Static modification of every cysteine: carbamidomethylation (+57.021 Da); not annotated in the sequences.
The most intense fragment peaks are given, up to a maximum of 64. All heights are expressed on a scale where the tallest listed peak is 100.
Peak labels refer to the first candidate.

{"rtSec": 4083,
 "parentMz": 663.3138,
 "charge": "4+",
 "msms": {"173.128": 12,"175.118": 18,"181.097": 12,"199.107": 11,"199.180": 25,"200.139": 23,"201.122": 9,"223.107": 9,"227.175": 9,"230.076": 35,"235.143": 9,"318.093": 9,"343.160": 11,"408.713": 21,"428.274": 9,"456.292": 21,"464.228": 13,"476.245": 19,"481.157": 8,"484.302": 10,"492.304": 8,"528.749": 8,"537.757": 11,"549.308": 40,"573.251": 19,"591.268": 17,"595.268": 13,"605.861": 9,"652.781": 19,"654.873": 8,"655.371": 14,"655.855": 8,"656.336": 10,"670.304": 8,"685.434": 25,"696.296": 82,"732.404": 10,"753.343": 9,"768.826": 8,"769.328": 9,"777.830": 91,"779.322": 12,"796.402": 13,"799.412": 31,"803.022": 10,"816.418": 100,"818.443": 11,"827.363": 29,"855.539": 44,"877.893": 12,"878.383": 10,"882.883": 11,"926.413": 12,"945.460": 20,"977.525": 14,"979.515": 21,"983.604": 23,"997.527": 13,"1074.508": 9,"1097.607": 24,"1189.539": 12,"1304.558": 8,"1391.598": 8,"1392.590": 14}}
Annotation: [(175.118, "y1 +R"), (476.245, "y4 +ETA"), (591.268, "y5 +D"), (816.418, "y7 +PK"), (408.713, "y7++"), (945.460, "y8 +E"), (1074.508, "y9 +E"), (537.757, "y9++"), (1189.539, "y10 +D"), (595.268, "y10++"), (1304.558, "y11 +D"), (652.781, "y11++"), (1391.598, "y12 +S"), (696.296, "y12++"), (777.830, "y13++ +Y"), (827.363, "y14++ +V"), (877.893, "y15++ +T"), (926.413, "y16++ +P"), (227.175, "b2 +LL"), (799.412, "b7"), (997.527, "b9 +PT"), (464.228, "y8-H2O++"), (528.749, "y9-H2O++"), (768.826, "y13-H2O++"), (979.515, "b9-H2O"), (199.180, "a2"), (173.128, "int. TV-CO"), (181.097, "int. PT-H2O"), (199.107, "int. PT"), (201.122, "int. TV"), (318.093, "int. SDD"), (481.157, "int. YSDD"), (769.328, "y13-H2O++ iso1"), (1392.590, "y12 iso1")]
Peptide call: LLKEGEEPTVYSDDEEPKDETAR
Confidence: near certain, 99%
Not ruled out: n/a
Matched intensity: 60%
Cleavages seen: 14 of 22
Protein match: Membrane-associated progesterone receptor component 1 (Pgrmc1, O55022)
Protein positions: 170-192
Protein's organism: Mus musculus
Neutral mass: 2649.226 Da
Stretches of unproven order: K3-E7, P17-K18, E20-A22

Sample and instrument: Biological source: Mus musculus. Digestion enzyme: trypsin. The measurements were made on Q Exactive.